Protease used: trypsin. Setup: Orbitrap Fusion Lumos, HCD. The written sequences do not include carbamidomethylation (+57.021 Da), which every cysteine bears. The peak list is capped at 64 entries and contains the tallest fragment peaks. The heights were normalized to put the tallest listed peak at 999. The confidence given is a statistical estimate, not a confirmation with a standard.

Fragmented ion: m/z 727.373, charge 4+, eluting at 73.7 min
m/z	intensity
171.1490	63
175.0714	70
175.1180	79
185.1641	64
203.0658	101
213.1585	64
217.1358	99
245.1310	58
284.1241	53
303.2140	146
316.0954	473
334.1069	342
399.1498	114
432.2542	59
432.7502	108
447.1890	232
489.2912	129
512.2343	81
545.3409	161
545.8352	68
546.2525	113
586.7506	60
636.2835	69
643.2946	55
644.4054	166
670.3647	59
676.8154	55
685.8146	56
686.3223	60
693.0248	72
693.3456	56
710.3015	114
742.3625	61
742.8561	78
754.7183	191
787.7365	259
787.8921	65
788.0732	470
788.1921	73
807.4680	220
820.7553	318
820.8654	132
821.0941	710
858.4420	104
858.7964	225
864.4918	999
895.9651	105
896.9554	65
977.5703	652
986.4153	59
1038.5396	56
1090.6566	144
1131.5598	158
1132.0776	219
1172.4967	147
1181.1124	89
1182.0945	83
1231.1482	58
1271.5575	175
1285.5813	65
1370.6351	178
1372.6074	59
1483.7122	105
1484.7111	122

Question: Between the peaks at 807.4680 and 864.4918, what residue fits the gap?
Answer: Gap of 57.0238 observed, consistent with residue mass 57.0215 for glycine (G).

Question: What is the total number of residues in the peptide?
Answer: 26 residues in total.

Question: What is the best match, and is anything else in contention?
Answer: DSMIVVWERPASDGGSEILGYVLEKR
P(correct): 99%

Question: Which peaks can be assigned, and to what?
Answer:
864.4918 → y_7
821.0941 → y_22(3+) M+1
977.5703 → y_8
316.0954 → b_3-H2O
788.0732 → y_21(3+) M+1
334.1069 → b_3
820.7553 → y_22(3+)
787.7365 → y_21(3+)
447.1890 → b_4
807.4680 → y_6
754.7183 → y_20(3+)
644.4054 → y_5
545.3409 → y_4
1131.5598 → y_20(2+)
303.2140 → y_2
1090.6566 → y_9
489.2912 → y_8(2+)
546.2525 → b_5
432.7502 → y_7(2+)
895.9651 → y_17(2+)
203.0658 → b_2
217.1358 → int. MI-CO
1181.1124 → y_21(2+)
175.1180 → y_1
175.0714 → a_2
545.8352 → y_9(2+)
213.1585 → int. IV
185.1641 → int. IV-CO
432.2542 → y_3
245.1310 → int. MI
1038.5396 → y_19(2+)

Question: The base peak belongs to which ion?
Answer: The annotation at m/z 864.4918 is y_7, which stands for the last 7 residues (GYVLEKR), charge 1+.

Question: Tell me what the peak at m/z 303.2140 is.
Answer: m/z 303.2140, ion y_2, the last 2 residues (KR), charge 1+.

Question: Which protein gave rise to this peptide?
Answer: Titin (Ttn, A2ASS6), residues 24540 to 24565.

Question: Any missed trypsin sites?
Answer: Number missed: 1, directly after K25.